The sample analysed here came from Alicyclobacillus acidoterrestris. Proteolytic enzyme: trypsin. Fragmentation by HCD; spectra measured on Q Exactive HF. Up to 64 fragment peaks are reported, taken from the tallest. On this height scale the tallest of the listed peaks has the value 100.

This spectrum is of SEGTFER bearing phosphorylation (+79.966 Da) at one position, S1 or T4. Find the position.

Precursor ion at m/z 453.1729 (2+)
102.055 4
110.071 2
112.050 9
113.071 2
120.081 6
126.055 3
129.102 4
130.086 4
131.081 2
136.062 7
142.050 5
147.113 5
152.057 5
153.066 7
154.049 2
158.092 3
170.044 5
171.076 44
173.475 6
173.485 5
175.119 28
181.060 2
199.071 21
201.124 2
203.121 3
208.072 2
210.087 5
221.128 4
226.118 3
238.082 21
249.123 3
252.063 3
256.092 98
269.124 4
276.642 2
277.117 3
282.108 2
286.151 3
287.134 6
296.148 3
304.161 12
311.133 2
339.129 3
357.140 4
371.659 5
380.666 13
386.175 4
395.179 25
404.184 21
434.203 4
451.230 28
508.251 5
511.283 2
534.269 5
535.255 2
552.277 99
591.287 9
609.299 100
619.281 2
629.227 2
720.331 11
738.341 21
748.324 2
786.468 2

Modified at S1: S[Phospho]EGTFER. Checked against y4 at 552.277, y5 at 609.299 and y6 at 738.341: S1 fits, no fit for T4.

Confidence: 99%
Fragment matches:
102.055  imm E
120.081  imm F
158.092  y1-17
175.119  y1
199.071  b2-98
221.128  int. TF-28
249.123  int. TF
256.092  b3-98
276.642  y4(2+)
277.117  int. FE
286.151  y2-18
287.134  y2-17
296.148  y5-18(2+)
304.161  y2
357.140  b4-98
404.184  precursor-98(2+)
434.203  y3-17
451.230  y3
534.269  y4-18
535.255  y4-17
552.277  y4
591.287  y5-18
609.299  y5
720.331  y6-18
738.341  y6